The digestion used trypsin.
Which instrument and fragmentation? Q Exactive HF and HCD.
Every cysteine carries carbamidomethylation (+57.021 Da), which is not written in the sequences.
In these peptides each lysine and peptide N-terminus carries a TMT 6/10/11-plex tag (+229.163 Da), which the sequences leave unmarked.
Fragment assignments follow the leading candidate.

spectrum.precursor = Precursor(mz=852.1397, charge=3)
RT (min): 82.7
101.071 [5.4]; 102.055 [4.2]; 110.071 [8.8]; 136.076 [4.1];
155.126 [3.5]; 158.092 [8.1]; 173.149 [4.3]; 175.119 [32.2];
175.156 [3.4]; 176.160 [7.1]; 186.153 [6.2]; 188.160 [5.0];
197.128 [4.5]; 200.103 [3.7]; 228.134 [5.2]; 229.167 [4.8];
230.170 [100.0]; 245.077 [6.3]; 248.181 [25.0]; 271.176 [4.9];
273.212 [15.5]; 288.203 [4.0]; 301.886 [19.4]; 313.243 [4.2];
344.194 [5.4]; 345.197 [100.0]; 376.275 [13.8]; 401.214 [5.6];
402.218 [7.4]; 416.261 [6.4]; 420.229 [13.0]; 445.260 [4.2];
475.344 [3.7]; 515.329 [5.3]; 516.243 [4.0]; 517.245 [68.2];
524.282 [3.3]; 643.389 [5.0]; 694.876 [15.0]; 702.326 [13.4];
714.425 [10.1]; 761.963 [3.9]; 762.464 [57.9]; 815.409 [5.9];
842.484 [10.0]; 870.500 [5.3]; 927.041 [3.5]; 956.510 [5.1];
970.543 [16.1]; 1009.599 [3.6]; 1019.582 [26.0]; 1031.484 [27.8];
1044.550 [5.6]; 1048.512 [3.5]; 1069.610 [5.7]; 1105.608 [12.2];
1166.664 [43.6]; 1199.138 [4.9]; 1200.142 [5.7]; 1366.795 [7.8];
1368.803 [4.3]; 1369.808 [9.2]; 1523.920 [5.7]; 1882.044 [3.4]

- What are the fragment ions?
  y1+ 175.119 | y2+ 288.203 | y3+ 416.261 | y4+ 515.329 | y5+ 643.389 | y6+ 714.425 | y7+ 842.484 | y8+ 970.543 | y9+ 1069.610 | y10+ 1166.664 | y11+ 1523.920 | y11++ 762.464 | y13++ 870.500 | y14++ 927.041 | y16++ 1019.582 | y18++ 1105.608 | b1+ 345.197 | b2+ 402.218 | b3+ 517.245 | b5+ 702.326 | b6+ 815.409 | b8+ 1031.484 | b9++ 694.876 | b14++ 956.510 | y1-NH3+ 158.092 | y2-NH3+ 271.176 | internal-PV 197.128 | internal-QA 200.103 | internal-VQ 228.134 | internal-PVQQA 524.282 | imm Q 101.071 | whole tag 230.170

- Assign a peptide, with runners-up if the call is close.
  DGN[+0.9840]GQITDKPVQQAQVQIR (0.99)

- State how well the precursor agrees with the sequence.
  +2.2 ppm, based on a calculated m/z of 852.1378.

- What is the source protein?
  Desmoglein-2 (Dsg2, O55111), residues 248 to 266.

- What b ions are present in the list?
  b1, b2, b3, b5, b6, b8, b9 and b14.

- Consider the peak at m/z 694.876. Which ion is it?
  At m/z 694.876 the ion is b9++, which denotes the first 9 residues (DGNGQITDK), charge 2+.